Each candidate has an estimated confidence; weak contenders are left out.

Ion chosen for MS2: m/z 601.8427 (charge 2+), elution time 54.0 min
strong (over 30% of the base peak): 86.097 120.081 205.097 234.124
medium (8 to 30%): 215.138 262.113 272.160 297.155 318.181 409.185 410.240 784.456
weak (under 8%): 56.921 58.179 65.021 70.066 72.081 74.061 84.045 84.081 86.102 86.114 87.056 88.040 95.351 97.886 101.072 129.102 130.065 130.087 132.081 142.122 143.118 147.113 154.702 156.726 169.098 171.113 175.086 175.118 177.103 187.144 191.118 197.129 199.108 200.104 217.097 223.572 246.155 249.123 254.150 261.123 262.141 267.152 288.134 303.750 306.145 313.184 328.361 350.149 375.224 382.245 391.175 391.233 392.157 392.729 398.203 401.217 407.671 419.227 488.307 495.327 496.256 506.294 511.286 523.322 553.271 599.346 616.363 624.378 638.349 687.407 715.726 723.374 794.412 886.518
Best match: FGLTPAQIIDK - confident
Modified residues: none
Theoretical neutral mass: 1201.6707 Da
Share of listed intensity explained: 72%
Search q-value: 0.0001
Precursor neutral mass: 1201.671 Da
Fragment assignments: 70.066 -> Imm-P, 74.061 -> Imm-T, 84.045 -> Imm-Q-NH3, 84.081 -> Imm-K-NH3, 86.097 -> Imm-L/I, 88.040 -> Imm-D, 101.072 -> Imm-Q, 120.081 -> Imm-F, 129.102 -> y1-H2O, 130.087 -> y1-NH3, 143.118 -> internal-GL-CO, 147.113 -> y1, 169.098 -> internal-PA, 171.113 -> internal-GL, 177.103 -> a2, 187.144 -> internal-LT-CO, 197.129 -> internal-LT-H2O, 199.108 -> internal-TP, 200.104 -> internal-AQ, 205.097 -> b2, 215.138 -> internal-LT, 254.150 -> internal-GLT-H2O, 262.141 -> y2, 272.160 -> internal-GLT, 297.155 -> internal-PAQ, 318.181 -> b3, 375.224 -> y3, 391.233 -> a4, 392.729 -> y7(2+), 398.203 -> internal-TPAQ, 401.217 -> b4-H2O, 410.240 -> internal-PAQI, 419.227 -> b4, 488.307 -> y4, 523.322 -> internal-PAQII, 599.346 -> y5-NH3, 616.363 -> y5, 638.349 -> internal-PAQIID, 687.407 -> y6, 784.456 -> y7
Probably co-isolated: NFFAGLGYSAR/2 at m/z 601.80, with 175.118 -> y1, 246.155 -> y2, 409.185 -> b3, 553.271 -> y5, 723.374 -> y7, 794.412 -> y8

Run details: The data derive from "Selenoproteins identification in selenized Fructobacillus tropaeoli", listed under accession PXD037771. The specimen is from Fructobacillus tropaeoli. Experimental condition: strain: CRL 2034; material: cell-free extract; medium: MRSf; time: 24 h growth; extract: size-exclusion chromatography selenium peak fraction, trypsin digest. Digestion enzyme: trypsin. Fragment spectra were generated by HCD and measured on Q Exactive HF.